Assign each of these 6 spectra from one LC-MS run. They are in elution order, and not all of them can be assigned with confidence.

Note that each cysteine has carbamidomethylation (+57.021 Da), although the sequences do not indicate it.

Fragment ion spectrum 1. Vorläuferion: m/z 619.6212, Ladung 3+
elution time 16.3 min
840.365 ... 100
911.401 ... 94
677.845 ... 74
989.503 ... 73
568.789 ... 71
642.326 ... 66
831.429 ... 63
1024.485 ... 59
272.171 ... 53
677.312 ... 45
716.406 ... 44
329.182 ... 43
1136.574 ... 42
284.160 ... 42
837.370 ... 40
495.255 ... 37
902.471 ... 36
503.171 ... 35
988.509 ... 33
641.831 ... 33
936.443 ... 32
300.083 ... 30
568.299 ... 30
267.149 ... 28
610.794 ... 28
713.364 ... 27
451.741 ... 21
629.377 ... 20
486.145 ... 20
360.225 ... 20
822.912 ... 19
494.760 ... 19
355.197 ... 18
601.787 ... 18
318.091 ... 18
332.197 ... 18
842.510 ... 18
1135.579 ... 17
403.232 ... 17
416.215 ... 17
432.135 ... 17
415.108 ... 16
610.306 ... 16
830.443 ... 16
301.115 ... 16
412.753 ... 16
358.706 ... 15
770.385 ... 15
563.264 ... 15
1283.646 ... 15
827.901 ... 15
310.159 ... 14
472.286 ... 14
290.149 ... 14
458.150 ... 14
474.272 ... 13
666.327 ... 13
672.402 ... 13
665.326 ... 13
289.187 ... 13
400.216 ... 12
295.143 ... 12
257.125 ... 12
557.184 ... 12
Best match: DSDNAAFFSAN(+0.98)STQKPR
Reliability: firm
Competing matches: none close
Modified residues: deamidation on N11
Observed mass: 1855.842 Da
Marked peaks:
840.365 ... 100 unassigned
911.401 ... 94 unassigned
677.845 ... 74 y12²⁺
989.503 ... 73 y9
568.789 ... 71 y10²⁺
642.326 ... 66 y11²⁺
831.429 ... 63 y7
1024.485 ... 59 unassigned
272.171 ... 53 y2
677.312 ... 45 unassigned
716.406 ... 44 y6
329.182 ... 43 unassigned
1136.574 ... 42 y10
284.160 ... 42 unassigned
837.370 ... 40 unassigned
495.255 ... 37 y9²⁺
902.471 ... 36 y8
503.171 ... 35 b5
988.509 ... 33 unassigned
641.831 ... 33 unassigned
936.443 ... 32 unassigned
300.083 ... 30 b3-H2O
568.299 ... 30 unassigned
267.149 ... 28 int FF-CO
610.794 ... 28 unassigned
713.364 ... 27 y13²⁺
451.741 ... 21 y8²⁺
629.377 ... 20 y5
486.145 ... 20 b5-NH3
360.225 ... 20 unassigned
822.912 ... 19 unassigned
494.760 ... 19 unassigned
355.197 ... 18 unassigned
601.787 ... 18 unassigned
318.091 ... 18 b3
332.197 ... 18 unassigned
842.510 ... 18 unassigned
1135.579 ... 17 unassigned
403.232 ... 17 unassigned
416.215 ... 17 y7²⁺
432.135 ... 17 b4
415.108 ... 16 b4-NH3
610.306 ... 16 unassigned
830.443 ... 16 unassigned
301.115 ... 16 int DNA
412.753 ... 16 unassigned
358.706 ... 15 y6²⁺
770.385 ... 15 y14²⁺
563.264 ... 15 unassigned
1283.646 ... 15 y11
827.901 ... 15 y15²⁺
310.159 ... 14 unassigned
472.286 ... 14 unassigned
290.149 ... 14 int AAF
458.150 ... 14 unassigned
474.272 ... 13 unassigned
666.327 ... 13 unassigned
672.402 ... 13 unassigned
665.326 ... 13 unassigned
289.187 ... 13 unassigned
400.216 ... 12 unassigned
295.143 ... 12 int FF
257.125 ... 12 int NAA
557.184 ... 12 b6-NH3

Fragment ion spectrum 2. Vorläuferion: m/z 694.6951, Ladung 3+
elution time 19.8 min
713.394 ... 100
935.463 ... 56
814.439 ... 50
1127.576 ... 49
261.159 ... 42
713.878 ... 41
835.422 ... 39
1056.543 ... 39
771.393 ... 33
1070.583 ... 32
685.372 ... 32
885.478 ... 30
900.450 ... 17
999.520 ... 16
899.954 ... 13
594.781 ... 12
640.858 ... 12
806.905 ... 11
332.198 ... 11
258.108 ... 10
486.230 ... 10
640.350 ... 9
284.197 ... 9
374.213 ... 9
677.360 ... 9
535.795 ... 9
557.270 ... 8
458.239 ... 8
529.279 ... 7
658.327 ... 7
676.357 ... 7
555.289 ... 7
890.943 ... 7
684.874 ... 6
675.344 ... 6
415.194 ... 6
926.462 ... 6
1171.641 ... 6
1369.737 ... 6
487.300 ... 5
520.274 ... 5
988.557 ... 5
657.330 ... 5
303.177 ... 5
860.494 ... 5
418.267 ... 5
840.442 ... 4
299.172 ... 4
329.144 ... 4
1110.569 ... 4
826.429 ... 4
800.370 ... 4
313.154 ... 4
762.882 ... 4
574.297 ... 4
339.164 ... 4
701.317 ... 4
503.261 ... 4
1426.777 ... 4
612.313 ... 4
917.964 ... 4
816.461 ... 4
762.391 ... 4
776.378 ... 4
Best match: LVAEGAN(+0.98)GPTTPEADRILEK
Reliability: good
Competing matches: none close
Modified residues: deamidation on N7
Observed mass: 2081.063 Da
Marked peaks:
713.394 ... 100 unassigned
935.463 ... 56 y18²⁺
814.439 ... 50 unassigned
1127.576 ... 49 unassigned
261.159 ... 42 unassigned
713.878 ... 41 y13²⁺
835.422 ... 39 y16²⁺
1056.543 ... 39 unassigned
771.393 ... 33 y14²⁺
1070.583 ... 32 y9
685.372 ... 32 y12²⁺
885.478 ... 30 unassigned
900.450 ... 17 y17²⁺ M+1
999.520 ... 16 unassigned
899.954 ... 13 y17²⁺
594.781 ... 12 unassigned
640.858 ... 12 unassigned
806.905 ... 11 y15²⁺
332.198 ... 11 unassigned
258.108 ... 10 int AEG
486.230 ... 10 unassigned
640.350 ... 9 unassigned
284.197 ... 9 b3
374.213 ... 9 unassigned
677.360 ... 9 unassigned
535.795 ... 9 y9²⁺
557.270 ... 8 unassigned
458.239 ... 8 unassigned
529.279 ... 7 unassigned
658.327 ... 7 unassigned
676.357 ... 7 y12-H2O²⁺
555.289 ... 7 unassigned
890.943 ... 7 y17-H2O²⁺
684.874 ... 6 unassigned
675.344 ... 6 unassigned
415.194 ... 6 unassigned
926.462 ... 6 y18-H2O²⁺
1171.641 ... 6 y10
1369.737 ... 6 y12
487.300 ... 5 unassigned
520.274 ... 5 unassigned
988.557 ... 5 unassigned
657.330 ... 5 unassigned
303.177 ... 5 unassigned
860.494 ... 5 unassigned
418.267 ... 5 unassigned
840.442 ... 4 unassigned
299.172 ... 4 unassigned
329.144 ... 4 int AEGA
1110.569 ... 4 unassigned
826.429 ... 4 y16-H2O²⁺
800.370 ... 4 unassigned
313.154 ... 4 unassigned
762.882 ... 4 y14-NH3²⁺
574.297 ... 4 unassigned
339.164 ... 4 unassigned
701.317 ... 4 unassigned
503.261 ... 4 unassigned
1426.777 ... 4 y13
612.313 ... 4 unassigned
917.964 ... 4 unassigned
816.461 ... 4 unassigned
762.391 ... 4 y14-H2O²⁺
776.378 ... 4 unassigned

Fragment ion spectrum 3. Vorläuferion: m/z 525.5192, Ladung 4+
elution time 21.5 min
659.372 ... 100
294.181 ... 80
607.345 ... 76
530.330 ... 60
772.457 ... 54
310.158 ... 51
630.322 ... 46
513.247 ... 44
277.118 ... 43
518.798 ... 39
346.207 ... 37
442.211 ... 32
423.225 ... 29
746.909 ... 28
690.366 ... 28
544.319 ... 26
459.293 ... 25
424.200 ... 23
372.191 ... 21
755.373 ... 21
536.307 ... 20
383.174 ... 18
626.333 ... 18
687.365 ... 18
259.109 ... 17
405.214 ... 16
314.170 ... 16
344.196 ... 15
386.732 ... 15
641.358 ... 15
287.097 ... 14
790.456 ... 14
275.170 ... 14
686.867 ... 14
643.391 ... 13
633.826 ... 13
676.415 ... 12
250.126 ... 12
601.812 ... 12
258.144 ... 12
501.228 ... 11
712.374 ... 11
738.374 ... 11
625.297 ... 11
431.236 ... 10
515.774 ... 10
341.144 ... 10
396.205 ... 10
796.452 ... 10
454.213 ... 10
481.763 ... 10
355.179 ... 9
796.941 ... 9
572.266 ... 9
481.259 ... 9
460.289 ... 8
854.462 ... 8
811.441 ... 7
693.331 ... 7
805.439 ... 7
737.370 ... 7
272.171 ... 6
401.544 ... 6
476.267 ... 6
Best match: GYGNDVILDDPKVSAEHLR as its M+1 isotope
Reliability: good
Competing matches: none close
Modified residues: none
Observed mass: 2098.048 Da (M+1 peak)
Marked peaks:
659.372 ... 100 unassigned
294.181 ... 80 unassigned
607.345 ... 76 unassigned
530.330 ... 60 unassigned
772.457 ... 54 unassigned
310.158 ... 51 unassigned
630.322 ... 46 unassigned
513.247 ... 44 unassigned
277.118 ... 43 unassigned
518.798 ... 39 y9²⁺
346.207 ... 37 unassigned
442.211 ... 32 unassigned
423.225 ... 29 unassigned
746.909 ... 28 y13²⁺
690.366 ... 28 y12²⁺
544.319 ... 26 unassigned
459.293 ... 25 unassigned
424.200 ... 23 unassigned
372.191 ... 21 unassigned
755.373 ... 21 unassigned
536.307 ... 20 unassigned
383.174 ... 18 unassigned
626.333 ... 18 unassigned
687.365 ... 18 unassigned
259.109 ... 17 unassigned
405.214 ... 16 unassigned
314.170 ... 16 unassigned
344.196 ... 15 unassigned
386.732 ... 15 unassigned
641.358 ... 15 unassigned
287.097 ... 14 unassigned
790.456 ... 14 unassigned
275.170 ... 14 unassigned
686.867 ... 14 unassigned
643.391 ... 13 unassigned
633.826 ... 13 y11²⁺
676.415 ... 12 unassigned
250.126 ... 12 unassigned
601.812 ... 12 unassigned
258.144 ... 12 unassigned
501.228 ... 11 unassigned
712.374 ... 11 y6
738.374 ... 11 unassigned
625.297 ... 11 unassigned
431.236 ... 10 unassigned
515.774 ... 10 unassigned
341.144 ... 10 unassigned
396.205 ... 10 unassigned
796.452 ... 10 y14²⁺
454.213 ... 10 unassigned
481.763 ... 10 unassigned
355.179 ... 9 unassigned
796.941 ... 9 unassigned
572.266 ... 9 unassigned
481.259 ... 9 unassigned
460.289 ... 8 unassigned
854.462 ... 8 unassigned
811.441 ... 7 y7
693.331 ... 7 unassigned
805.439 ... 7 unassigned
737.370 ... 7 b14²⁺
272.171 ... 6 unassigned
401.544 ... 6 unassigned
476.267 ... 6 unassigned

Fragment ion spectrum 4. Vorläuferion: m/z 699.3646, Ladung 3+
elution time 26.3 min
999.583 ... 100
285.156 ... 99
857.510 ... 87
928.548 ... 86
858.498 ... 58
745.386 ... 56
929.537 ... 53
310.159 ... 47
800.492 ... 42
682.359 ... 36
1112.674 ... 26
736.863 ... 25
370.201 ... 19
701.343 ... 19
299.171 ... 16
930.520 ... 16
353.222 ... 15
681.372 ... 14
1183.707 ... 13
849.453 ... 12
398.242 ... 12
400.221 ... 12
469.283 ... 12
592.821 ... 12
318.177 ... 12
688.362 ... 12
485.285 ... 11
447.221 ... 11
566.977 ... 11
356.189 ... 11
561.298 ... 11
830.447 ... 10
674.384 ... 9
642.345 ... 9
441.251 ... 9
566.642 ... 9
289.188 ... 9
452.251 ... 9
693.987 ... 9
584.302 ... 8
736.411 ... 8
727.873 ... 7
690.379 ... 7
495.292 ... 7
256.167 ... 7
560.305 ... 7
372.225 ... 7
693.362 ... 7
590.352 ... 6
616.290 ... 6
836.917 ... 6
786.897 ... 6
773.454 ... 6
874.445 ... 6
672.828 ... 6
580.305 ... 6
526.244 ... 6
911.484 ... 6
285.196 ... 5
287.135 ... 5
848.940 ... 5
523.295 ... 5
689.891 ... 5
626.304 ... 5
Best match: ALSGAIEGGGK(+226.08)ALGGAIEGGGK
Reliability: speculative
Competing matches: none close
Observed mass: 2095.072 Da
Marked peaks:
999.583 ... 100 unassigned
285.156 ... 99 unassigned
857.510 ... 87 unassigned
928.548 ... 86 unassigned
858.498 ... 58 unassigned
745.386 ... 56 y9
929.537 ... 53 unassigned
310.159 ... 47 unassigned
800.492 ... 42 unassigned
682.359 ... 36 unassigned
1112.674 ... 26 unassigned
736.863 ... 25 unassigned
370.201 ... 19 unassigned
701.343 ... 19 unassigned
299.171 ... 16 unassigned
930.520 ... 16 unassigned
353.222 ... 15 unassigned
681.372 ... 14 unassigned
1183.707 ... 13 unassigned
849.453 ... 12 unassigned
398.242 ... 12 unassigned
400.221 ... 12 b5
469.283 ... 12 unassigned
592.821 ... 12 unassigned
318.177 ... 12 y4
688.362 ... 12 y8
485.285 ... 11 unassigned
447.221 ... 11 y5
566.977 ... 11 unassigned
356.189 ... 11 unassigned
561.298 ... 11 unassigned
830.447 ... 10 unassigned
674.384 ... 9 unassigned
642.345 ... 9 b7
441.251 ... 9 unassigned
566.642 ... 9 unassigned
289.188 ... 9 unassigned
452.251 ... 9 unassigned
693.987 ... 9 unassigned
584.302 ... 8 b11²⁺
736.411 ... 8 unassigned
727.873 ... 7 y15²⁺
690.379 ... 7 unassigned
495.292 ... 7 b6-H2O
256.167 ... 7 unassigned
560.305 ... 7 y6
372.225 ... 7 a5
693.362 ... 7 parent-H2O³⁺
590.352 ... 6 unassigned
616.290 ... 6 unassigned
836.917 ... 6 unassigned
786.897 ... 6 unassigned
773.454 ... 6 unassigned
874.445 ... 6 unassigned
672.828 ... 6 unassigned
580.305 ... 6 unassigned
526.244 ... 6 unassigned
911.484 ... 6 y11-H2O
285.196 ... 5 unassigned
287.135 ... 5 unassigned
848.940 ... 5 y17²⁺
523.295 ... 5 unassigned
689.891 ... 5 unassigned
626.304 ... 5 unassigned

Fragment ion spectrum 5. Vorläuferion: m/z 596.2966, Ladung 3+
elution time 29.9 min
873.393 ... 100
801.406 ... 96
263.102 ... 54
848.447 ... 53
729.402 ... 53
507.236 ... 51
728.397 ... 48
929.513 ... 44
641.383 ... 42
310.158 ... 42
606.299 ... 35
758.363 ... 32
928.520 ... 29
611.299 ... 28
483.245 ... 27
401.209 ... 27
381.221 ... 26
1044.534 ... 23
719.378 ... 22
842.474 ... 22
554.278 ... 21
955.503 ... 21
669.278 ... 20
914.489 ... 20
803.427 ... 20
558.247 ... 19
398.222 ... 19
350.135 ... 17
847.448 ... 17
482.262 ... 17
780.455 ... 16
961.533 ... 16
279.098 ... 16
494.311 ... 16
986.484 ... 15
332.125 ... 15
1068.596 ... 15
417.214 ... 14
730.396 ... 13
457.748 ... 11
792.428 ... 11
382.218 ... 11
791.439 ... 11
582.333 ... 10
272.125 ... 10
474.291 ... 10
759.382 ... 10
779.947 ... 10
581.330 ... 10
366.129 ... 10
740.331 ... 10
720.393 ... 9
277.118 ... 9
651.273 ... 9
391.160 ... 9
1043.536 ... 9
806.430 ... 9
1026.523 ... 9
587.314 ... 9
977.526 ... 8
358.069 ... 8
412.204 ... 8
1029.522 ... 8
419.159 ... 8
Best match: K(+226.08)GAAGFDICFIHPK
Reliability: fair
Competing matches: none close
Observed mass: 1785.868 Da
Marked peaks:
873.393 ... 100 b7
801.406 ... 96 y6
263.102 ... 54 unassigned
848.447 ... 53 unassigned
729.402 ... 53 unassigned
507.236 ... 51 unassigned
728.397 ... 48 unassigned
929.513 ... 44 unassigned
641.383 ... 42 y5
310.158 ... 42 unassigned
606.299 ... 35 unassigned
758.363 ... 32 b6
928.520 ... 29 unassigned
611.299 ... 28 b5
483.245 ... 27 b3
401.209 ... 27 y6²⁺
381.221 ... 26 y3
1044.534 ... 23 unassigned
719.378 ... 22 unassigned
842.474 ... 22 unassigned
554.278 ... 21 b4
955.503 ... 21 unassigned
669.278 ... 20 unassigned
914.489 ... 20 y7
803.427 ... 20 unassigned
558.247 ... 19 unassigned
398.222 ... 19 int FIH
350.135 ... 17 unassigned
847.448 ... 17 unassigned
482.262 ... 17 unassigned
780.455 ... 16 unassigned
961.533 ... 16 unassigned
279.098 ... 16 unassigned
494.311 ... 16 y4
986.484 ... 15 b8
332.125 ... 15 unassigned
1068.596 ... 15 unassigned
417.214 ... 14 unassigned
730.396 ... 13 unassigned
457.748 ... 11 y7²⁺
792.428 ... 11 unassigned
382.218 ... 11 unassigned
791.439 ... 11 unassigned
582.333 ... 10 unassigned
272.125 ... 10 unassigned
474.291 ... 10 unassigned
759.382 ... 10 unassigned
779.947 ... 10 unassigned
581.330 ... 10 unassigned
366.129 ... 10 unassigned
740.331 ... 10 unassigned
720.393 ... 9 unassigned
277.118 ... 9 unassigned
651.273 ... 9 unassigned
391.160 ... 9 int AGFD
1043.536 ... 9 unassigned
806.430 ... 9 unassigned
1026.523 ... 9 unassigned
587.314 ... 9 unassigned
977.526 ... 8 unassigned
358.069 ... 8 unassigned
412.204 ... 8 b2
1029.522 ... 8 y8
419.159 ... 8 unassigned

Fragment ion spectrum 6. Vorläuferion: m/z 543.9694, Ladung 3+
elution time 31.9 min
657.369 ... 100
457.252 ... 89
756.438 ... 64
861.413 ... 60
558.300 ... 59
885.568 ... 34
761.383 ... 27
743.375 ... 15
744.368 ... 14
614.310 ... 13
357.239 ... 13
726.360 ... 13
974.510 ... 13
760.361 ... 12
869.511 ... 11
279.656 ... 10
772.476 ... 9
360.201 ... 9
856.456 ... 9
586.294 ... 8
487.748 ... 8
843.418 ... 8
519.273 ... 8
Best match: LDGTLNFLVVTPQGR
Reliability: firm
Competing matches: none close
Modified residues: none
Observed mass: 1628.886 Da
Marked peaks:
657.369 ... 100 y6
457.252 ... 89 y4
756.438 ... 64 y7
861.413 ... 60 unassigned
558.300 ... 59 y5
885.568 ... 34 unassigned
761.383 ... 27 b7
743.375 ... 15 b7-H2O
744.368 ... 14 unassigned
614.310 ... 13 b6
357.239 ... 13 unassigned
726.360 ... 13 unassigned
974.510 ... 13 unassigned
760.361 ... 12 unassigned
869.511 ... 11 unassigned
279.656 ... 10 y5²⁺
772.476 ... 9 unassigned
360.201 ... 9 y3
856.456 ... 9 b8-H2O
586.294 ... 8 unassigned
487.748 ... 8 unassigned
843.418 ... 8 unassigned
519.273 ... 8 unassigned

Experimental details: Derived from Myxococcus xanthus. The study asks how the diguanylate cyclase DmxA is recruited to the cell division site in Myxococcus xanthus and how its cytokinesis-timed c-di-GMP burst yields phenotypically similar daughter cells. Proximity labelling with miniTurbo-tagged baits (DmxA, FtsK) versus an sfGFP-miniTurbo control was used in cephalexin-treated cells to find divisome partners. Experimental condition: material: cells; treatment: biotin 100 µM and cephalexin 35 µg/ml; time: 4 h; medium: 1% CTT liquid medium; extract: streptavidin enrichment of biotinylated proteins, on-bead tryptic digest. Peptides were produced with trypsin as the protease. Fragmentation was carried out by HCD, with Orbitrap Exploris 480 as the instrument.